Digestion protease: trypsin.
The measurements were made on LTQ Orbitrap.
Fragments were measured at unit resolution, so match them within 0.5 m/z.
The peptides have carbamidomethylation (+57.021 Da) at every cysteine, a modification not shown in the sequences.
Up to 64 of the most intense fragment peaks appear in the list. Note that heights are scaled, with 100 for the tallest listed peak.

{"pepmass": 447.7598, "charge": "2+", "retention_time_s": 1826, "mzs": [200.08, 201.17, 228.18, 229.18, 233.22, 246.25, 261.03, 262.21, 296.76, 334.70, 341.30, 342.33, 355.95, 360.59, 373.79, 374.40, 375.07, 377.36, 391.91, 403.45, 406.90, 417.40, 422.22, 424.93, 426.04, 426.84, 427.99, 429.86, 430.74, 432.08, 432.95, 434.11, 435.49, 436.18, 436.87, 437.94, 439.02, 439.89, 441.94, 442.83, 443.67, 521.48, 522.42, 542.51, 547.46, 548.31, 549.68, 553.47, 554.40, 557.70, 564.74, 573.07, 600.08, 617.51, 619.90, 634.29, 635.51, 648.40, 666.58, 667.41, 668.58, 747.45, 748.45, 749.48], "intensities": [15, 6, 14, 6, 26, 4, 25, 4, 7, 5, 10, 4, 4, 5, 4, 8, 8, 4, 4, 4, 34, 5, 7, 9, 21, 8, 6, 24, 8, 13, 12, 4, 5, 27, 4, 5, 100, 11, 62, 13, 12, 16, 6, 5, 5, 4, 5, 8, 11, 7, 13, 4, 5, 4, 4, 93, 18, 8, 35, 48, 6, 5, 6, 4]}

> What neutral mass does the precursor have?
Multiplying (m/z − 1.00728) by 2 gives a neutral mass of 893.505 Da.

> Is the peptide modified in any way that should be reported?
Yes, modified as follows: oxidation on M5.

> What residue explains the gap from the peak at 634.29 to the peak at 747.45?
Gap: 113.16 | Match: leucine or isoleucine (L/I) | Residue mass: 113.08

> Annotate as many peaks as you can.
439.02,prec-H2O++
634.29,y5
233.22,a2
261.03,b2
422.22,y3
748.45,b6
747.45,y6

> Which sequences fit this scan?
1. FLLVM[+15.9949]QK (very likely, 85%)

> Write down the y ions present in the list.
y3, y5 and y6.

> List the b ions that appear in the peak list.
b2 and b6.